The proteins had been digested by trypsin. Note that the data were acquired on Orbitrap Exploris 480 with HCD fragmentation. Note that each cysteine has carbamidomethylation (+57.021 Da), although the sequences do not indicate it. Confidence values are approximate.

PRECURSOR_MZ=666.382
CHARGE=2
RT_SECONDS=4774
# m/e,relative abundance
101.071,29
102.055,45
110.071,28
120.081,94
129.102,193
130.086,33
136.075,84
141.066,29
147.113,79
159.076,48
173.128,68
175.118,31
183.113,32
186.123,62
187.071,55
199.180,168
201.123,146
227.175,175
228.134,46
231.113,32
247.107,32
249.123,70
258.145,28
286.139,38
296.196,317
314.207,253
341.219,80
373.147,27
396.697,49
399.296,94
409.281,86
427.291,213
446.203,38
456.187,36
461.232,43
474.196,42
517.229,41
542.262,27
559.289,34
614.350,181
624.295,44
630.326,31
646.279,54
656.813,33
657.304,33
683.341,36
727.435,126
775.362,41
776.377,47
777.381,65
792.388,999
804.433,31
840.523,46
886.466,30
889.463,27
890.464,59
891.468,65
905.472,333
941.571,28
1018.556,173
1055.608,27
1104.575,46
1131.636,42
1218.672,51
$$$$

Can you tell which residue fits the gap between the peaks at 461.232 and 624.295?
Peak-to-peak difference 163.063; matches tyrosine (Y), residue mass 163.063.

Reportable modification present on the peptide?
No modification to report.

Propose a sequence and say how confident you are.
ISIIIPAYNAEK [0.99]

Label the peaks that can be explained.
y7+ 792.388, y8+ 905.472, b3-H2O+ 296.196, b3+ 314.207, b4+ 427.291, y1-H2O+ 129.102, internal II 227.175, y9+ 1018.556, internal II-CO 199.180, b2+ 201.123, a4+ 399.296, b4-H2O+ 409.281, immonium Y 136.075, y1+ 147.113, a2+ 173.128, internal PAYNAE 646.279, y11+ 1218.672, y7++ 396.697, immonium E 102.055, y5+ 624.295, y4+ 461.232, y10+ 1131.636, y7-NH3+ 775.362, internal PAYN 446.203, y1-NH3+ 130.086, b2-H2O+ 183.113, y2-H2O+ 258.145
Probably mixed in: EFNTIIPEIQK, 2+, precursor 666.37. Ions: y5+ 614.350, y6+ 727.435, y7+ 840.523, y8+ 941.571, y9+ 1055.608